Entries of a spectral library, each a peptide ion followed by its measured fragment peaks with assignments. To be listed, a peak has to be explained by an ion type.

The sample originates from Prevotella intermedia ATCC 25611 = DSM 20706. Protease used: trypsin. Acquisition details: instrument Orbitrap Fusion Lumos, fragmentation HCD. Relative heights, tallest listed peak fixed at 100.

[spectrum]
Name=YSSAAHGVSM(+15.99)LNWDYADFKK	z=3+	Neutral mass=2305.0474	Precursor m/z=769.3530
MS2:
136.075 [100] <Imm-Y>
886.430 [97] <y_7>
1072.504 [88] <y_8>
129.102 [70] <y_1-H2O>
771.402 [49] <y_6>
1186.543 [38] <y_9>
223.107 [36] <a_2>
159.091 [33] <Imm-W>
1234.550 [32] <b_12>
1007.425 [32] <b_10>
608.337 [26] <y_5>
251.102 [23] <b_2>
860.395 [21] <b_9>
1028.479 [20] <y_18++>
773.351 [19] <b_8>
147.112 [18] <y_1>
1071.983 [18] <y_19++>
110.071 [18] <Imm-H>
276.171 [17] <internal FK>
1120.514 [17] <b_11>
275.208 [16] <y_2>
617.268 [16] <b_6>
537.303 [13] <y_4>
228.135 [13] <internal LN>
320.124 [12] <b_3-H2O>
120.080 [8] <Imm-F>
Probability correct: 0.99

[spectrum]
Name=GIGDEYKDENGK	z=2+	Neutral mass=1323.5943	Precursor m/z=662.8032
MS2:
143.117 [100] <a_2>
577.751 [78] <y_10++>
1154.494 [69] <y_10>
129.102 [41] <y_1-H2O>
853.403 [36] <y_7>
171.112 [33] <b_2>
562.246 [25] <y_5>
482.721 [24] <y_8-H2O++>
549.240 [23] <y_9++>
690.340 [22] <y_6>
1097.472 [17] <y_9>
982.444 [17] <y_8>
491.727 [16] <y_8++>
1137.471 [15] <y_10-NH3>
634.293 [14] <y_11++>
447.220 [13] <y_4>
654.292 [12] <p-NH3++>
1136.479 [11] <y_10-H2O>
569.239 [11] <y_10-NH3++>
204.134 [9] <y_2>
836.380 [9] <y_7-NH3>
302.097 [9] <internal GDE>
318.176 [9] <y_3>
427.205 [8] <y_7++>
147.112 [8] <y_1>
343.160 [7] <b_4>
653.799 [7] <p-H2O++>
228.133 [6] <b_3>
130.086 [6] <y_1-NH3>
568.746 [5] <y_10-H2O++>
540.729 [5] <y_9-NH3++>
835.387 [5] <y_7-H2O>
245.076 [5] <internal DE>
429.206 [4] <y_4-H2O>
292.164 [4] <internal YK>
136.075 [4] <Imm-Y>
673.310 [4] <y_6-NH3>
301.149 [4] <y_3-NH3>
545.219 [4] <y_5-NH3>
544.233 [4] <y_5-H2O>
Probability correct: 0.99